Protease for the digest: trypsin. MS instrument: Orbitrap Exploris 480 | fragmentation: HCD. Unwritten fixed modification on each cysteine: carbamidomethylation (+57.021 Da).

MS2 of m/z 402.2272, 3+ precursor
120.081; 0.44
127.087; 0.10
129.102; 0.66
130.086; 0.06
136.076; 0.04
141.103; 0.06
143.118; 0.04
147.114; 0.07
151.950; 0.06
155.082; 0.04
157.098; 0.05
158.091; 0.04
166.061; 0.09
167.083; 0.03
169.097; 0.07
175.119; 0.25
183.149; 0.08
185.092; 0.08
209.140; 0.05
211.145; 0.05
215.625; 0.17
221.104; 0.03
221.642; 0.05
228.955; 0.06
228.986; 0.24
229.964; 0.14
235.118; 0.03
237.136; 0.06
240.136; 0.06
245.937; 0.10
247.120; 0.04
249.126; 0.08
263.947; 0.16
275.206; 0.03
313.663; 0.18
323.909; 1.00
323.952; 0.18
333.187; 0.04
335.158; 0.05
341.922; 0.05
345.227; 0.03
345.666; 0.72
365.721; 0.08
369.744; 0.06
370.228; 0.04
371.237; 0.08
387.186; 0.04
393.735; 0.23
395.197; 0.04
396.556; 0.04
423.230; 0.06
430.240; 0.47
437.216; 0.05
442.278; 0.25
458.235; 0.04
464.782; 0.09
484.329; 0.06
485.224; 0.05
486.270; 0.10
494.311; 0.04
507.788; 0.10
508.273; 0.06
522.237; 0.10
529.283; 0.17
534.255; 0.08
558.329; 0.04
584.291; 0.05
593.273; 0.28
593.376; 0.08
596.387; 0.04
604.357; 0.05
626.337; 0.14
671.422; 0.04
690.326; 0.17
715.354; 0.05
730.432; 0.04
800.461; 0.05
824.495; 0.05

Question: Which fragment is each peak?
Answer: y1 +R = 175.119 | y3 +GT = 333.187 | y4 +P = 430.240 | y4 2+ = 215.625 | y5 +K = 558.329 | y6 +L = 671.422 | y7 +E = 800.461 | y8 2+ +K = 464.782 | b4 = 534.255 | y1-NH3 = 158.091 | a2 = 249.126 | precursor-NH3 3+ = 396.556 | imm. F = 120.081

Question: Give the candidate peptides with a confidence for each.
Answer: FEKELKPGTR
Certainty: 99%

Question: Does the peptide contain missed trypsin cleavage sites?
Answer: The enzyme failed to cut after K3, giving a count of 1.

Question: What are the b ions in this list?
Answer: b4.

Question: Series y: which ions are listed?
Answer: y1, y3, y4, y5, y6, y7 and y8.